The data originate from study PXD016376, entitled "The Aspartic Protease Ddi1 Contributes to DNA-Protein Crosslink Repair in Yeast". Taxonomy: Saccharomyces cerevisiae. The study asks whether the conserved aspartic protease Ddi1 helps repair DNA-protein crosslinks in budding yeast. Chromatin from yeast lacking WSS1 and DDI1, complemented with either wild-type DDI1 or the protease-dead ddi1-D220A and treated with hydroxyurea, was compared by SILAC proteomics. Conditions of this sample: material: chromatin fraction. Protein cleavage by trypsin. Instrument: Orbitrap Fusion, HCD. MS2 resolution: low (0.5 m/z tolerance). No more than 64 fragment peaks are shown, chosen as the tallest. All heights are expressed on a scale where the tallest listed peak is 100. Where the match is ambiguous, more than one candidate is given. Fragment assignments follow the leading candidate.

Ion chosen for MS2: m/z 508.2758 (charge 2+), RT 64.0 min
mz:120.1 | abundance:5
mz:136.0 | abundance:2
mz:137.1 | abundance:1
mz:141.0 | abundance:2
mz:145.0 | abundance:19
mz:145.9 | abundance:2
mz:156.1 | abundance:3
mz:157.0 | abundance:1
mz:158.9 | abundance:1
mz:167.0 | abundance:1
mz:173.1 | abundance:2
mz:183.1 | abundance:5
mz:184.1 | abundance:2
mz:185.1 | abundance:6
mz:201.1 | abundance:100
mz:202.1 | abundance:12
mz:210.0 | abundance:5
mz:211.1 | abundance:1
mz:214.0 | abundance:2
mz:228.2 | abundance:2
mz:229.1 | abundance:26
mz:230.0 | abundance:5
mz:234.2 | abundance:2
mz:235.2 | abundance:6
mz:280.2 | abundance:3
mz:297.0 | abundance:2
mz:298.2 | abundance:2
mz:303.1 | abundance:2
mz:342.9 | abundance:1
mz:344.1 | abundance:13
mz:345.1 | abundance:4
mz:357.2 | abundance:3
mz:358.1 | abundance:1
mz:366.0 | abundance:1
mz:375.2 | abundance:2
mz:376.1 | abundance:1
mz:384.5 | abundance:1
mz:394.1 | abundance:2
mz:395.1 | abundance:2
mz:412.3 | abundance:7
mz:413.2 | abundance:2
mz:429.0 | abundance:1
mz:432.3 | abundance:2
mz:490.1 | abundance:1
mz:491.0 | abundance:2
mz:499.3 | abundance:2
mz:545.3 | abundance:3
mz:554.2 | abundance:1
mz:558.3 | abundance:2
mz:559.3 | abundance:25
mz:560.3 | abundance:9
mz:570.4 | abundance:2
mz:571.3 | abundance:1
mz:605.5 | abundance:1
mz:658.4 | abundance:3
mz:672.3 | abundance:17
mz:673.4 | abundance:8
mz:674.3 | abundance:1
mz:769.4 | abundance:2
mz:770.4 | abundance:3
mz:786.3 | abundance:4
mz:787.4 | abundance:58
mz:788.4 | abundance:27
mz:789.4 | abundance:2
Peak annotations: [(185.1, "y1"), (298.2, "y2"), (412.3, "y3"), (559.3, "y4"), (672.3, "y5"), (787.4, "y6"), (229.1, "b2"), (344.1, "b3"), (770.4, "y6-NH3"), (201.1, "a2"), (120.1, "immonium F"), (413.2, "y3 M+1"), (560.3, "y4 M+1"), (673.4, "y5 M+1"), (788.4, "y6 M+1")]
Leading candidate: DIDLFNLR(+10.01)
How sure: very strong
Mods: a heavy SILAC label on R8
Share of listed intensity explained: 70%
Backbone bonds with an ion: 6 of 7
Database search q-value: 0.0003
Source protein: Putative zinc metalloproteinase YIL108W (YIL108W, P40483)